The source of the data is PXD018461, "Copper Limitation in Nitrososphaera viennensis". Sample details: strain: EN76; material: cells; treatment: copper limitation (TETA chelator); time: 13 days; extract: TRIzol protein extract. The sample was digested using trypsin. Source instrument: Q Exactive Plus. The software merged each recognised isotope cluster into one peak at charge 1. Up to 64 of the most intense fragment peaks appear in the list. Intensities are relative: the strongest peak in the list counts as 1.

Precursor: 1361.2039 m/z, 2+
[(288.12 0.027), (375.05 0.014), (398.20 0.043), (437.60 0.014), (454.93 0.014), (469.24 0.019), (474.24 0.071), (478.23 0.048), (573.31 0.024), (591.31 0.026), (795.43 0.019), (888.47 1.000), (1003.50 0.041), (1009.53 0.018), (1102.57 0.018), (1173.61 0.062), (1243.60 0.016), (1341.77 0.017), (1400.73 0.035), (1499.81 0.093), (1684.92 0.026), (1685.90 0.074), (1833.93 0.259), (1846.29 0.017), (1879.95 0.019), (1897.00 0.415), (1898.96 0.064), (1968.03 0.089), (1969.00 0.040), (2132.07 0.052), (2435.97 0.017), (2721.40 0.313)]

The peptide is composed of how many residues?
Number of residues: 25.

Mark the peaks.
int PDGK = 398.20; y4 = 474.24; b4 = 478.23; y5 = 573.31; b5 = 591.31; y8 = 888.47; y9 = 1003.50; y10 = 1102.57; y11 = 1173.61; y13 = 1400.73; y14 = 1499.81; y16 = 1684.92; b17 = 1833.93; y18-NH3 = 1879.95; y18 = 1897.00; y19 = 1968.03; b20-NH3 = 2132.07; parent = 2721.40

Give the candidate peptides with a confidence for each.
  FTQTLYAPDGKVNLAVDPFAVGQNR (0.99)

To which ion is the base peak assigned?
The ion y8 gives the peak at m/z 888.47; it corresponds to the last 8 residues (PFAVGQNR), charge 1+.